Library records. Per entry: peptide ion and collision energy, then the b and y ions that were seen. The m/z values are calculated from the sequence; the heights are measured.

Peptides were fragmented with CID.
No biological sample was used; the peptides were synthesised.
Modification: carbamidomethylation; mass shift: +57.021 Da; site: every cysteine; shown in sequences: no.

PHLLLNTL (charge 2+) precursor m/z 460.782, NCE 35
132.102:4 (y1)
233.150:54 (y2)
235.119:22 (b2)
344.711:12 (b6 2+)
347.193:46 (y3)
348.203:34 (b3)
395.235:99 (b7 2+)
461.287:5 (b4)
573.361:19 (y5)
574.371:100 (b5)
686.445:5 (y6)
688.414:66 (b6)
789.462:50 (b7)

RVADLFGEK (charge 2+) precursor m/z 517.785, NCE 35
147.113:2 (y1)
221.624:1 (b4 2+)
276.155:3 (y2)
297.168:2 (y5 2+)
327.214:4 (b3)
333.177:21 (y3)
380.211:2 (b7 2+)
442.241:100 (b4)
444.732:1 (b8 2+)
480.245:10 (y4)
555.325:17 (b5)
593.329:76 (y5)
702.393:38 (b6)
708.356:3 (y6)
759.415:30 (b7)
779.393:6 (y7)
878.462:7 (y8)
888.457:54 (b8)

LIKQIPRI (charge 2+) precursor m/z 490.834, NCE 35
227.175:5 (b2)
242.168:2 (b4 2+)
288.203:2 (y2)
355.270:5 (b3)
377.750:100 (y6 2+)
385.256:26 (y3)
425.287:14 (b7 2+)
434.292:41 (y7 2+)
483.329:11 (b4)
498.340:22 (y4)
596.413:8 (b5)
626.398:60 (y5)
754.493:32 (y6)
849.567:1 (b7)

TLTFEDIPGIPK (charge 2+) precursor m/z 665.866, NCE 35
215.139:7 (b2)
244.166:44 (y2)
316.187:6 (b3)
357.250:1 (y3)
414.271:3 (y4)
434.742:1 (y8 2+)
463.255:2 (b4)
511.324:82 (y5)
558.800:37 (y10 2+)
592.298:6 (b5)
615.342:2 (y11 2+)
624.408:11 (y6)
707.325:7 (b6)
739.435:25 (y7)
820.409:32 (b7)
868.477:32 (y8)
917.461:2 (b8)
974.483:2 (b9)
1015.546:26 (y9)
1087.567:100 (b10)
1116.594:50 (y10)

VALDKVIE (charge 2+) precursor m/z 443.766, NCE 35
148.060:12 (y1)
171.113:30 (b2)
261.145:8 (y2)
284.197:5 (b3)
313.697:1 (b6 2+)
358.713:10 (y6 2+)
370.239:2 (b7 2+)
394.232:2 (y7 2+)
399.224:2 (b4)
488.308:3 (y4)
527.319:2 (b5)
603.335:20 (y5)
626.387:12 (b6)
716.419:100 (y6)
739.471:37 (b7)
787.456:13 (y7)